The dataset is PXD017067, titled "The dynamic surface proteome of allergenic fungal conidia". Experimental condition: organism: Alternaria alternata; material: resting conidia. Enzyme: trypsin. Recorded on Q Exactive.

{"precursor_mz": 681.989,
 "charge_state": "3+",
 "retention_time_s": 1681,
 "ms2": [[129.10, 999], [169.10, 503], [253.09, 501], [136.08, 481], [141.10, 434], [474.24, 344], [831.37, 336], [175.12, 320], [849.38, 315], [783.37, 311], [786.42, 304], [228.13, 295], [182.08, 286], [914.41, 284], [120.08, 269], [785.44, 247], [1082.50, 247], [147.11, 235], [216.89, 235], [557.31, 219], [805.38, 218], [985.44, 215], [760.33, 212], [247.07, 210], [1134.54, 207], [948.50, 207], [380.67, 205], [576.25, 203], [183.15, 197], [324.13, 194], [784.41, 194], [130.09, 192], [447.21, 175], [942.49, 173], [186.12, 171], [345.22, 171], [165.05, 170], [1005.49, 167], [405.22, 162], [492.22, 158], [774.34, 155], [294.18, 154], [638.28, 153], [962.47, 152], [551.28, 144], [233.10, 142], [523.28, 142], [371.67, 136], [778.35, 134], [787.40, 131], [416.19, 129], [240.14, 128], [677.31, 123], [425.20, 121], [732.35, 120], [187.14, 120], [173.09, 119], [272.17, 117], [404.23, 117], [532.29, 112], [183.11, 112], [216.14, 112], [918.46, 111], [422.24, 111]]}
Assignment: ATHHETTALPAMTMEQFK
Match probability: 0.90
Other contenders: nothing close
Elemental formula: C88H138N24O28S2; Intensity explained: 40%; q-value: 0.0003; Protein match: Allergen (AA0117_g257, A0A177DTM5); Observed mass: 2042.945 Da
What each peak is: 120.08 -> F immonium, 129.10 -> y(1)-18, 130.09 -> y(1)-17, 147.11 -> y(1), 173.09 -> b(2), 294.18 -> y(2), 380.67 -> b(7)-18^2+, 404.23 -> y(3)-18, 405.22 -> y(3)-17, 416.19 -> b(8)-18^2+, 422.24 -> y(3), 425.20 -> b(8)^2+, 447.21 -> b(4), 551.28 -> y(4), 576.25 -> b(5), 677.31 -> b(6), 760.33 -> b(7)-18, 778.35 -> b(7), 783.37 -> y(6), 831.37 -> b(8)-18, 849.38 -> b(8), 914.41 -> y(7), 962.47 -> b(9), 985.44 -> y(8), 1082.50 -> y(9)